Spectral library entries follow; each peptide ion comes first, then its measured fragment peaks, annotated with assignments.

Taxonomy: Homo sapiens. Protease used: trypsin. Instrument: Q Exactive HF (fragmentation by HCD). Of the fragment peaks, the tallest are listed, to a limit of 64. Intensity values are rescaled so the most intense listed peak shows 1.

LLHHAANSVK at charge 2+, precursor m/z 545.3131
[
(101.071,0.10)
(102.055,0.11)
(110.072,1.00) [imm. H]
(115.087,0.10)
(129.066,0.25)
(129.102,0.45) [y1-H2O+]
(130.086,0.35) [y1-NH3+]
(136.076,0.10)
(147.076,0.16)
(147.113,0.64) [y1+]
(158.092,0.12)
(175.119,0.69)
(187.144,0.10)
(199.181,0.17) [a2+]
(212.102,0.12)
(215.139,0.28)
(216.370,0.21)
(218.150,0.27)
(240.098,0.36)
(242.149,0.09)
(244.093,0.09)
(246.181,0.14) [y2+]
(251.149,0.10)
(258.106,0.15)
(258.144,0.29)
(260.197,0.11)
(262.140,0.14)
(271.176,0.31)
(275.125,0.12)
(286.141,0.10)
(288.203,0.63)
(301.149,0.09) [internal NSV]
(328.222,0.19)
(331.233,0.24)
(346.223,0.11) [b3-H2O+]
(353.181,0.10)
(354.180,0.07)
(363.697,0.20) [y7++]
(364.237,0.35) [b3+]
(371.226,0.08)
(372.187,0.09) [internal ANSV]
(373.174,0.10)
(390.198,0.12)
(422.723,0.08) [b8++]
(432.227,0.54) [y8++]
(488.771,0.10) [y9++]
(518.295,0.12) [y5+]
(527.277,0.10)
(528.292,0.19)
(536.267,0.07)
(580.282,0.07)
(589.331,0.32) [y6+]
(590.322,0.26)
(606.307,0.11)
(701.351,0.11)
(702.353,0.14)
(705.373,0.08)
(719.371,0.13)
(726.390,0.50) [y7+]
(826.423,0.07) [b8-H2O+]
(832.455,0.24)
(844.432,0.09) [b8+]
(863.446,0.13) [y8+]
(952.452,0.12)
]
Conf.: 99%

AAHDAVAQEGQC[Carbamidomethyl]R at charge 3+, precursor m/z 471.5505
[
(101.071,0.23) [imm. Q]
(102.055,0.30) [imm. E]
(110.072,0.88) [imm. H]
(112.087,0.14) [imm. R-NH3]
(115.087,0.25) [a2+]
(120.081,0.56)
(129.102,1.00)
(130.086,0.25)
(136.075,0.21)
(143.082,0.28) [b2+]
(147.113,0.41)
(158.092,0.14) [y1-NH3+]
(166.062,0.19)
(171.113,0.33)
(175.119,0.96) [y1+]
(181.060,0.17)
(195.124,0.22)
(198.087,0.64) [b4++]
(199.108,0.12)
(209.140,0.13)
(216.903,0.29)
(221.103,0.18)
(241.081,0.15)
(244.165,0.12)
(249.098,0.24)
(249.124,0.14)
(251.151,0.19)
(267.109,0.28)
(269.142,0.24)
(301.186,0.17)
(312.102,0.13)
(320.134,0.12)
(329.125,0.27)
(335.149,0.19) [y2+]
(378.701,0.18)
(380.163,0.18) [y6-H2O++]
(383.139,0.13)
(395.161,0.18)
(400.160,0.33)
(405.197,0.12)
(407.702,0.13)
(414.715,0.29)
(423.691,0.16)
(443.235,0.27)
(444.205,0.15)
(454.179,0.20)
(463.215,0.29)
(466.202,0.45) [b5+]
(520.229,0.79) [y4+]
(535.263,0.13)
(537.266,0.13)
(565.273,0.61) [b6+]
(606.302,0.28)
(607.293,0.17)
(636.308,0.27) [b7+]
(649.271,0.63) [y5+]
(667.271,0.27)
(677.341,0.50)
(691.358,0.14)
(697.315,0.15)
(756.399,0.29)
(760.307,0.23) [y6-NH3+]
(796.310,0.15)
(816.444,0.14)
]
Conf.: 99%

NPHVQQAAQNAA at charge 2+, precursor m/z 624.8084
[
(101.071,0.26) [imm. Q]
(104.053,0.12)
(110.072,0.39) [imm. H]
(129.102,0.39)
(134.045,0.37)
(136.076,0.17)
(147.113,0.25)
(158.092,0.24)
(161.092,0.17) [y2+]
(175.119,0.25)
(186.087,0.35)
(200.103,0.21)
(201.123,0.17)
(209.140,0.11)
(216.538,0.11)
(216.562,0.22)
(225.098,0.09)
(226.082,0.13)
(229.118,0.17)
(233.094,0.09)
(235.089,0.19)
(237.134,0.59)
(243.109,0.21)
(259.093,0.11)
(261.090,0.37)
(263.087,0.52)
(272.172,0.25)
(275.172,0.10)
(297.119,0.19)
(310.177,0.10)
(314.145,0.18) [internal AQN]
(323.136,0.10)
(331.153,0.12) [b3-H2O+]
(349.162,0.11) [b3+]
(350.218,0.40)
(352.677,0.13) [b6++]
(365.193,0.16) [internal HVQ]
(368.158,0.12)
(385.185,0.14) [y4-H2O+]
(388.196,0.28) [b7++]
(388.256,0.38)
(390.134,0.22)
(391.135,0.30)
(392.131,1.00)
(423.715,0.25) [b8++]
(448.231,0.12) [b4+]
(463.206,0.11)
(474.734,0.28)
(478.279,0.11)
(491.202,0.16)
(493.255,0.16) [internal HVQQ]
(525.314,0.13)
(544.766,0.10) [b10++]
(564.292,0.15)
(607.328,0.13)
(608.313,0.24)
(635.325,0.11)
(704.347,0.17) [b6+]
(775.382,0.28) [b7+]
(797.378,0.19)
(845.421,0.14)
(846.422,0.54) [b8+]
(896.447,0.12)
(974.475,0.19) [b9+]
]
Conf.: 99%

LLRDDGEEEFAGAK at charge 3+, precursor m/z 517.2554
[
(101.071,0.21)
(102.055,0.45) [imm. E]
(104.053,0.13)
(110.072,0.29)
(115.087,0.14)
(120.081,0.93) [imm. F]
(129.102,0.70) [y1-H2O+]
(130.087,0.23) [y1-NH3+]
(136.076,0.45)
(143.118,0.17)
(147.113,0.41) [y1+]
(171.113,0.16)
(173.129,0.28)
(175.119,0.67)
(183.113,0.22)
(185.092,0.16)
(187.108,0.13)
(189.087,0.16)
(199.181,0.43) [a2+]
(201.123,0.74) [y2-NH3+]
(204.134,0.12)
(211.108,0.11)
(213.087,0.29)
(215.140,0.13)
(216.098,0.13)
(217.081,0.12)
(226.118,0.11)
(229.118,0.31)
(233.164,0.15)
(240.135,0.10)
(255.146,0.29)
(258.144,0.14) [y3-NH3+]
(270.108,0.18)
(272.172,0.53)
(275.172,0.21) [y3+]
(319.161,0.13)
(326.644,0.10)
(341.145,0.12)
(343.208,0.36)
(346.210,0.13) [y4+]
(353.146,0.20)
(358.176,0.11)
(362.162,0.35)
(404.704,0.10)
(418.704,0.29)
(468.239,0.15)
(472.250,0.30)
(493.281,0.15) [y5+]
(511.754,0.15)
(544.272,1.00)
(573.300,0.96)
(622.324,0.11) [y6+]
(670.349,0.16) [b6+]
(672.368,0.22)
(723.317,0.27)
(799.400,0.15) [b7+]
(804.435,0.14)
(807.436,0.10)
(808.415,0.13)
(836.401,0.32)
(907.464,0.11)
(935.468,0.21)
(1004.489,0.11)
(1022.496,0.14)
]
Conf.: 99%